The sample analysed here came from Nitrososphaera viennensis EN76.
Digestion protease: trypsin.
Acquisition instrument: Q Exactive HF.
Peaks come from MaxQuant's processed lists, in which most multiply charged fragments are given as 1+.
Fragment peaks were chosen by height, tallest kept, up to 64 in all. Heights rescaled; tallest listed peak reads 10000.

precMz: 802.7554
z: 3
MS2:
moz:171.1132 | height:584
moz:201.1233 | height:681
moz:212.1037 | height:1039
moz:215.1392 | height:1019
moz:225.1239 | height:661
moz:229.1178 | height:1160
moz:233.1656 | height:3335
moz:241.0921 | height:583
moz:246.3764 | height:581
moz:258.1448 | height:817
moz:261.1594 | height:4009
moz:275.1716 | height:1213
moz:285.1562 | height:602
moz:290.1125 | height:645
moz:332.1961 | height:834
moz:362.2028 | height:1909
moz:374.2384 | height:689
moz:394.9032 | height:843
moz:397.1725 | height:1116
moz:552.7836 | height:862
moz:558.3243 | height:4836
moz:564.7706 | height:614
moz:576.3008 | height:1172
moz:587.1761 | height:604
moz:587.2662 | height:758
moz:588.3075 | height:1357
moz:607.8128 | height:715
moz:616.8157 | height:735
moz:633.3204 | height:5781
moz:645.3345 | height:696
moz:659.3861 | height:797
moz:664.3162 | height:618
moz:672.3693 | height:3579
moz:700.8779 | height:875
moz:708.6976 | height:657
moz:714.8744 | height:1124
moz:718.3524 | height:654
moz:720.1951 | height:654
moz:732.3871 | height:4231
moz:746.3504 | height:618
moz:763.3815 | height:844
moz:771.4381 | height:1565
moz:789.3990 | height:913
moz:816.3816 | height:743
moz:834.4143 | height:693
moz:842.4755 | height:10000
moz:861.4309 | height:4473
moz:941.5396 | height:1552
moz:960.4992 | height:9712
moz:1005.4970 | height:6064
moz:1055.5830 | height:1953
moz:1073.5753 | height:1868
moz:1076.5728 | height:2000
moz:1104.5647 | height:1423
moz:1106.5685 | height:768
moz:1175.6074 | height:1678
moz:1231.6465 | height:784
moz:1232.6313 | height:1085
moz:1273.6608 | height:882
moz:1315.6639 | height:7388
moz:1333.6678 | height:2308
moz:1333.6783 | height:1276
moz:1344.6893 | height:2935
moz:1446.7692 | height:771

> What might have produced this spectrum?
TPLPHISGSDVAGTIVEVGSDVQK (0.99)

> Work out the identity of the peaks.
171.1132 a2, 201.1233 int(IS), 215.1392 int(TI), 229.1178 int(VE), 258.1448 y2-NH3, 275.1716 y2, 374.2384 y3, 552.7836 b11++, 576.3008 y5, 588.3075 b12++, 607.8128 b13-H2O++, 616.8157 b13++, 633.3204 y6, 659.3861 b6, 714.8744 b15-H2O++, 732.3871 y7, 861.4309 y8, 960.4992 y9, 1005.4970 b10, 1055.5830 y10-H2O, 1073.5753 y10, 1076.5728 a11, 1104.5647 b11, 1175.6074 b12, 1231.6465 y12, 1232.6313 b13, 1315.6639 b14-H2O, 1333.6783 b14, 1446.7692 b15

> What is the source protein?
Putative NAD-dependent alcohol dehydrogenase (adh4, A0A060HUC6), residues 56 to 79.

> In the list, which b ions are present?
b6, b10, b11, b12, b13, b14 and b15.

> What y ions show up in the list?
y2, y3, y5, y6, y7, y8, y9, y10 and y12.

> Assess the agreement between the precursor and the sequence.
m/z calculated: 802.7552. Resulting error: +0.2 ppm.